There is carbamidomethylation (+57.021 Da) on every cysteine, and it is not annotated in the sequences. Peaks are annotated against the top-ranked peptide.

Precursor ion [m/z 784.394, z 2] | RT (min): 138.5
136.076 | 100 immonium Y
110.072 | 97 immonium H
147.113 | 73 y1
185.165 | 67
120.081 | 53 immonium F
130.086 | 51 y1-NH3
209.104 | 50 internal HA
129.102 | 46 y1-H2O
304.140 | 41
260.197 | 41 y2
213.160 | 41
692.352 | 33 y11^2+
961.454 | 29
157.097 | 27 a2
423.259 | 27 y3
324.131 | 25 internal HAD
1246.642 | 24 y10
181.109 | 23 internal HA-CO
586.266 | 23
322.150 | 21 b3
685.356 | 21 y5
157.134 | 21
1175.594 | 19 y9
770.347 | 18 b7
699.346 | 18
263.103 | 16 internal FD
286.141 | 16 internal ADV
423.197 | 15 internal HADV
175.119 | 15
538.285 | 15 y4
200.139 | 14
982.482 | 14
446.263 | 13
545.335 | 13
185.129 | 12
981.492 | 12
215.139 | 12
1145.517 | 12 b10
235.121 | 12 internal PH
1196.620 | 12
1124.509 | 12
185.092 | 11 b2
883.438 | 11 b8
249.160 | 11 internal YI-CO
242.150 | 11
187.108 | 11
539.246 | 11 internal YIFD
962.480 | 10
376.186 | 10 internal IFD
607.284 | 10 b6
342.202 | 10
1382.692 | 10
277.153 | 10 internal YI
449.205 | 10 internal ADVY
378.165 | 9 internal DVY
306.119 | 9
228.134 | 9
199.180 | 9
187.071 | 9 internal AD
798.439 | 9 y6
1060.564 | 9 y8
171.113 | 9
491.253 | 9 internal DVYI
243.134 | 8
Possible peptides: {"SPHADVYIFDYLK": "secure"}
PTMs: none | Theoretical neutral mass: 1566.7718 Da | Explained intensity: 67% | Bonds covered: 11 of 12 | Protein match: Probable histone-binding protein lin-53 (lin-53, P90916) | Position in protein: 140-152 | Taxon: Caenorhabditis elegans | Measured neutral mass: 1566.773 Da

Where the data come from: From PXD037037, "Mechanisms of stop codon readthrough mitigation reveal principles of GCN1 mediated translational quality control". The study covers Caenorhabditis elegans and Homo sapiens. The proteins had been digested by trypsin. Note that the data were acquired on Q Exactive HF with HCD fragmentation.